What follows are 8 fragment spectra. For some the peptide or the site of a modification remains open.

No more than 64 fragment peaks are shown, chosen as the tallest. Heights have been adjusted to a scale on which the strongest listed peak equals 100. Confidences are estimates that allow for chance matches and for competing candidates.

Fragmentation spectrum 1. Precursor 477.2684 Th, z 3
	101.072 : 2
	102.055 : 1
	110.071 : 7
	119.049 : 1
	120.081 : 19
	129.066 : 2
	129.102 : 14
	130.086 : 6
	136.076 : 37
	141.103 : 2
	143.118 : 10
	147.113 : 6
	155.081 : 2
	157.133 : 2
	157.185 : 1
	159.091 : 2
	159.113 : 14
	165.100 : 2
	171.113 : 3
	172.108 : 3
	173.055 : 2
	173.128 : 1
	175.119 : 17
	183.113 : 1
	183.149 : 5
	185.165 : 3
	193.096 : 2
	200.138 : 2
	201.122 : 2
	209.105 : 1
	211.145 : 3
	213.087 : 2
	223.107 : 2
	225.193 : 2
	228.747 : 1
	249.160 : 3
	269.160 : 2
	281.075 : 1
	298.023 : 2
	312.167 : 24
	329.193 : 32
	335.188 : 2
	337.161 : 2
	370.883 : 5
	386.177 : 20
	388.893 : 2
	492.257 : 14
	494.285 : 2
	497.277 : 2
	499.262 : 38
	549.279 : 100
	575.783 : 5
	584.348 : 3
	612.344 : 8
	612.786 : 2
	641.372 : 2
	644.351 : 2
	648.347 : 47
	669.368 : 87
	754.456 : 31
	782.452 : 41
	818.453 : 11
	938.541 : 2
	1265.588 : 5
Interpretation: (cam)-RGDIIGIVGYPGR, 60%; or RGD(cam)IIGIVGYPGR, 10%; or something unlisted, 30%
The peaks do not settle the modification site.
Observed mass: 1428.783 Da
Identified fragments, assuming the first: 136.08 = Y immonium; 143.12 = int(IG-CO); 155.08 = int(PG); 165.10 = y3++; 171.11 = int(IG); 173.06 = int(GD); 175.12 = y1; 312.17 = y3-NH3; 329.19 = y3; 335.19 = b6++; 386.18 = b3; 492.26 = y4; 499.26 = b4; 549.28 = y5; 584.35 = a5; 612.34 = b5; 641.37 = a6; 648.35 = y6; 669.37 = b6; 754.46 = a7; 782.45 = b7; 818.45 = y8; 938.54 = b9

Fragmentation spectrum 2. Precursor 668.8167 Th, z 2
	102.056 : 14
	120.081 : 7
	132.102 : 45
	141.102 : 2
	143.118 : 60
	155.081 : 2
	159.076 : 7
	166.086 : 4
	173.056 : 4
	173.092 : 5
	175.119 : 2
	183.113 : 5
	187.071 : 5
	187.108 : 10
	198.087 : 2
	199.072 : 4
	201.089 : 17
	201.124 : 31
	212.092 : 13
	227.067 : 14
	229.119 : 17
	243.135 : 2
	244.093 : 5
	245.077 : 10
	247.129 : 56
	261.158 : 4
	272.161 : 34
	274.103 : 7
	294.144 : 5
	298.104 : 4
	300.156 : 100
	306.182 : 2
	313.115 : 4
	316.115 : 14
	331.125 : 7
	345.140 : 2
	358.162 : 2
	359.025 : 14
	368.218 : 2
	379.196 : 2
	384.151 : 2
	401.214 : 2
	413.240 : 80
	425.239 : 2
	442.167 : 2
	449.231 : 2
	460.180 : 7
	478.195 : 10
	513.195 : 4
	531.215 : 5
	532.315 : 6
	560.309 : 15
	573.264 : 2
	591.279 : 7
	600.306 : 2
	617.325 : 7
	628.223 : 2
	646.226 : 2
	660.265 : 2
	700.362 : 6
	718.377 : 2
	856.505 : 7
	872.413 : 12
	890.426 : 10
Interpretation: (cam)-LELFGTGDAEDL, 70%; or something unlisted, 30%
Observed mass: 1335.619 Da
Identified fragments: 102.06 = E immonium; 120.08 = F immonium; 132.10 = y1; 143.12 = a1; 159.08 = int(GT); 173.06 = int(GD); 173.09 = int(AE-CO); 187.07 = int(DA); 201.09 = int(AE); 227.07 = int(ED-H2O); 229.12 = y2-H2O; 243.14 = int(EL); 244.09 = int(GDA); 245.08 = int(ED); 247.13 = y2; 261.16 = int(LF); 272.16 = a2; 274.10 = int(TGD); 298.10 = int(DAE-H2O); 300.16 = b2; 316.12 = int(DAE); 331.13 = int(GTGD); 345.14 = int(TGDA); 358.16 = y3-H2O; 413.24 = b3; 532.32 = a4; 560.31 = b4; 617.33 = b5; 700.36 = b6-H2O; 718.38 = b6; 872.41 = b8-H2O; 890.43 = b8

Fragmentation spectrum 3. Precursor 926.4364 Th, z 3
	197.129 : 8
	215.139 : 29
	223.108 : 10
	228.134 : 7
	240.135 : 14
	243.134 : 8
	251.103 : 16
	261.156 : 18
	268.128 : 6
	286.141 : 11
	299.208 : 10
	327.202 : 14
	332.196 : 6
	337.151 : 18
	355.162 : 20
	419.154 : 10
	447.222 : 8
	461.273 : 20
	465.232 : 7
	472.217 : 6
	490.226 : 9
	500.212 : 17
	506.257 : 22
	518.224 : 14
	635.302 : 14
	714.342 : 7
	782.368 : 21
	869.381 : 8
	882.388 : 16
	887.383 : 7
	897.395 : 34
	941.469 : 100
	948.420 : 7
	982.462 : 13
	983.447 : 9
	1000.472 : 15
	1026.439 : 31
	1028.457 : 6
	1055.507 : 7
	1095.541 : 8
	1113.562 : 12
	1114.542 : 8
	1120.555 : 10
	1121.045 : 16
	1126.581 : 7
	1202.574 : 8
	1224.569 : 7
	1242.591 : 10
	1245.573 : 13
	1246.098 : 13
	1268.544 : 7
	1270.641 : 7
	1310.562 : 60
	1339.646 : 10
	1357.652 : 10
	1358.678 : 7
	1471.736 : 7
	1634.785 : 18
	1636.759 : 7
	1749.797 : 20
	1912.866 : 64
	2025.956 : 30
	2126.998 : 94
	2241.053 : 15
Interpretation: EGVSYITLYDYNSGSGKPGPNDSINK with an M+2 precursor, 55%; or EGVSYITLYDYN(deam)SGSGKPGPNDSINK with an M+1 precursor, 35%
The extra dalton could be deamidation or an isotope peak.
Observed mass: 2776.287 Da (M+2 peak)
Identified fragments, assuming the first: 197.13 = int(IT-H2O); 215.14 = int(IT); 223.11 = int(SY-CO); 228.13 = int(IN); 251.10 = int(SY); 261.16 = y2; 268.13 = b3-H2O; 286.14 = b3; 355.16 = b4-H2O; 461.27 = y4; 465.23 = int(SYIT); 518.22 = b5-H2O; 941.47 = y9; 948.42 = y18-NH3++; 1055.51 = y20-NH3++; 1120.56 = y21++; 1126.58 = y11; 1245.57 = y23++; 1270.64 = y13; 1339.65 = y14-H2O; 1357.65 = y14; 1471.74 = y15; 1634.79 = y16; 1749.80 = y17; 1912.87 = y18; 2025.96 = y19; 2127.00 = y20

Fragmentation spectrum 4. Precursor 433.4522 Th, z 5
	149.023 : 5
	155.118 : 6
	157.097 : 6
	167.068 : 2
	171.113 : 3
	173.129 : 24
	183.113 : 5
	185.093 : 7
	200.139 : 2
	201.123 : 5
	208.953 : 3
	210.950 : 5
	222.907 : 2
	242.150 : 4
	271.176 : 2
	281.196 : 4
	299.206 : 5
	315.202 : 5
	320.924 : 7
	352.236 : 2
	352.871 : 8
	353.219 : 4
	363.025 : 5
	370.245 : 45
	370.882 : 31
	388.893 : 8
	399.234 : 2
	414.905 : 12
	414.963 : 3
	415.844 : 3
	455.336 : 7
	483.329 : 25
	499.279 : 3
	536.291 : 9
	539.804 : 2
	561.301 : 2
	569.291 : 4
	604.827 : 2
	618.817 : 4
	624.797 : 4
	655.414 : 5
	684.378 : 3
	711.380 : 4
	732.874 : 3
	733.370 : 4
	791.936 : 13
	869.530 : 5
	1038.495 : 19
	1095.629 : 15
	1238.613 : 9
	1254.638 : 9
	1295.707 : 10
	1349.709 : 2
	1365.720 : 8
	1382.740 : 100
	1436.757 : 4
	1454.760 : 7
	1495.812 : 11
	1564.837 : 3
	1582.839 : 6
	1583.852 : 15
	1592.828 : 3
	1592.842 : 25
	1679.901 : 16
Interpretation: KAVAIPSISAEPERRPDVVK with an M+1 precursor, 99%
Mods: none | Calculated mass: 2161.2219 Da | Matched intensity: 61% | Observed mass: 2162.225 Da (M+1 peak) | Residues the ladder does not order: K1-A2, A10-E11, P12-E13, R14-D17, V18-K20
Identified fragments: 157.10 = int(PS-CO); 171.11 = int(AV); 173.13 = y3++; 183.11 = b2-NH3; 185.09 = int(PS); 200.14 = b2; 201.12 = int(SI); 242.15 = int(AVA); 281.20 = b3-H2O; 299.21 = b3; 352.24 = b4-H2O; 353.22 = b4-NH3; 370.25 = b4; 455.34 = a5; 483.33 = b5; 499.28 = y13+++; 539.80 = y9-NH3++; 791.94 = y14++; 869.53 = y7; 1095.63 = y9; 1295.71 = y11; 1365.72 = y12-NH3; 1382.74 = y12; 1495.81 = y13; 1564.84 = y14-H2O; 1582.84 = y14; 1583.85 = y14 isotope; 1679.90 = y15

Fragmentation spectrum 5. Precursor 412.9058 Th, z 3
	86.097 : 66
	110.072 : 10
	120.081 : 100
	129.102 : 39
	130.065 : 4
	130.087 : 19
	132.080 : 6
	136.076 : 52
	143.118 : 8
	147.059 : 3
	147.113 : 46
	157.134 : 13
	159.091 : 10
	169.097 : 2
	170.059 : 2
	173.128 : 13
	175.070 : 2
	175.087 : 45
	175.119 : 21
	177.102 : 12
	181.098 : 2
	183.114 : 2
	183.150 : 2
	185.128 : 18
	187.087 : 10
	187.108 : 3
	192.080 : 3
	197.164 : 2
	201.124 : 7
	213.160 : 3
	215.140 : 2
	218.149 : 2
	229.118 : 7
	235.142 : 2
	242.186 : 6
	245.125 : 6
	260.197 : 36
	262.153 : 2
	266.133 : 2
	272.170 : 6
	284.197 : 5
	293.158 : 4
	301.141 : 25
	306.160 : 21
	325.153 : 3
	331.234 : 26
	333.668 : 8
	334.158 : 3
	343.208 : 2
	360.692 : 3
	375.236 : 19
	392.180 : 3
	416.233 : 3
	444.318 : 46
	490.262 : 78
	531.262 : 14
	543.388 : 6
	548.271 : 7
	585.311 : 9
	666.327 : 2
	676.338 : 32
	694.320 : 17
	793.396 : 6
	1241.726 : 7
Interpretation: (carb)-MKLDYVLALK, 85%; or something unlisted, 15%
Mods: carbamylation on the N-terminus | Calculated mass: 1235.6948 Da | Matched intensity: 42% | Observed mass: 1235.696 Da | Residues the ladder does not order: M1-L3
Identified fragments: 86.10 = L/I immonium; 129.10 = y1-H2O; 130.09 = y1-NH3; 136.08 = Y immonium; 147.06 = a1; 147.11 = y1; 242.19 = y2-H2O; 260.20 = y2; 266.13 = b4++; 284.20 = int(VLA); 331.23 = y3; 392.18 = int(LDY); 416.23 = b3; 444.32 = y4; 531.26 = b4; 543.39 = y5; 666.33 = a5; 694.32 = b5; 793.40 = b6

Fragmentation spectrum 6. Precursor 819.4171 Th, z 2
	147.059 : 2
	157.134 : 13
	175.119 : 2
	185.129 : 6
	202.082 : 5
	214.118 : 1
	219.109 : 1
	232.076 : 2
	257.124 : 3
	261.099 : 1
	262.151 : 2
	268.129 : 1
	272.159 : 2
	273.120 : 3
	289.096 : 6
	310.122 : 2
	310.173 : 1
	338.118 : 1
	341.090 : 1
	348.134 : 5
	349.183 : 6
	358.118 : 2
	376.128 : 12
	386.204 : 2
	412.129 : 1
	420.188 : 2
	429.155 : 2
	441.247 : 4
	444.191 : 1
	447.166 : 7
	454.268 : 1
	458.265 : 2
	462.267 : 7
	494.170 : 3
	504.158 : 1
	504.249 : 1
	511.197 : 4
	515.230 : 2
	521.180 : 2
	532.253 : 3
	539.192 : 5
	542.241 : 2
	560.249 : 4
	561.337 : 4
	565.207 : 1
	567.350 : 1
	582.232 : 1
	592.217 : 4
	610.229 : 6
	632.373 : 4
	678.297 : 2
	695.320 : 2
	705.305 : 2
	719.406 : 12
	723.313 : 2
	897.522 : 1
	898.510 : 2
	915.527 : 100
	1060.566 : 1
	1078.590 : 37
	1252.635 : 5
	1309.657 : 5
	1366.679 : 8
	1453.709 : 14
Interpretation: unassigned
Observed mass: 1636.820 Da

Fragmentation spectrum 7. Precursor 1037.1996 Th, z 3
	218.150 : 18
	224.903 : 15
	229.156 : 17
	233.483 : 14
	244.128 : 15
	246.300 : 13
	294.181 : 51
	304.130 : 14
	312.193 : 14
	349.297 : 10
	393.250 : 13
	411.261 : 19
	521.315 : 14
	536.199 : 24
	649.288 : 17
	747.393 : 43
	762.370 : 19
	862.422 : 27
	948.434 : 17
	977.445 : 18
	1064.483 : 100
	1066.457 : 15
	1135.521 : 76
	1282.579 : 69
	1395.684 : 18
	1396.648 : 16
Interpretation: DAYDALLEGLLGAPLTVLFASDN(deam)GNATSVAK with an M+2 precursor, 90%
Mods: deamidation on N23 | Calculated mass: 3106.5710 Da | Matched intensity: 77% | Observed mass: 3108.577 Da (M+2 peak) | Residues the ladder does not order: D1-A5, E8-G9, L10-V17, G24-V29, A30-K31
Identified fragments: 218.15 = y2; 294.18 = int(PLT-H2O); 312.19 = int(PLT); 411.26 = int(PLTV); 536.20 = b5; 649.29 = b6; 747.39 = y8; 762.37 = b7; 862.42 = y9; 948.43 = b9; 977.45 = y10; 1064.48 = y11; 1135.52 = y12; 1282.58 = y13; 1395.68 = y14

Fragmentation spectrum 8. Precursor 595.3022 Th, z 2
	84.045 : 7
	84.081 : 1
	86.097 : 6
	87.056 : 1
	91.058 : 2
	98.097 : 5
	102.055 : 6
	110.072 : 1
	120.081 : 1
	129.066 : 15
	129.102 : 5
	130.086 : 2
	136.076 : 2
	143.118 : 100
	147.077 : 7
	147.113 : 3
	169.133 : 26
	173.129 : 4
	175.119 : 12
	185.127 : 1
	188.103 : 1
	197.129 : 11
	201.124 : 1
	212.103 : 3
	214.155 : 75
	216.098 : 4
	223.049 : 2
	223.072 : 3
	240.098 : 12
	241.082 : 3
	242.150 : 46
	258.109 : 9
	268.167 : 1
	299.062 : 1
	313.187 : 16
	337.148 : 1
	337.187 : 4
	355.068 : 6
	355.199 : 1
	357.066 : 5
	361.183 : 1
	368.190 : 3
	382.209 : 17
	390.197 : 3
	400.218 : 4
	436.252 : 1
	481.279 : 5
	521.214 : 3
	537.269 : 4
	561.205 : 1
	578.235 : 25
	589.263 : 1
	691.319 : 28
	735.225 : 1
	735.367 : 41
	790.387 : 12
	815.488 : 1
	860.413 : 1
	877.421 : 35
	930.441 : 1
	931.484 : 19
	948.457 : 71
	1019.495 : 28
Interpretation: (cam)-LAASVIGC(cam)GER, 85%; or something unlisted, 15%
Mods: carbamidomethylation on the N-terminus and carbamidomethylation on C8 | Calculated mass: 1188.5921 Da | Matched intensity: 69% | Observed mass: 1188.590 Da | Residues the ladder does not order: G9-E10
Identified fragments: 84.05 = E-H2O immonium; 86.10 = L/I immonium; 102.06 = E immonium; 143.12 = a1; 175.12 = y1; 214.16 = a2; 242.15 = b2; 313.19 = b3; 361.18 = y3; 382.21 = b4-H2O; 400.22 = b4; 481.28 = b5-H2O; 521.21 = y4; 561.21 = y5-NH3; 578.24 = y5; 691.32 = y6; 790.39 = y7; 877.42 = y8; 930.44 = y9-H2O; 948.46 = y9; 1019.50 = y10

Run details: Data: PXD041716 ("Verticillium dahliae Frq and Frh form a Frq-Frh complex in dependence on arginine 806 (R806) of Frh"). Sample from Verticillium dahliae JR2. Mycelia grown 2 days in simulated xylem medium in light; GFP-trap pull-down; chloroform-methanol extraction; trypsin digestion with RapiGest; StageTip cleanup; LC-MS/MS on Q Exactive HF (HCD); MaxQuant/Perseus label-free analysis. The proteins underwent trypsin digestion. Run on Q Exactive HF. Where isotope peaks gave a fragment's charge, it was converted to its singly charged m/z.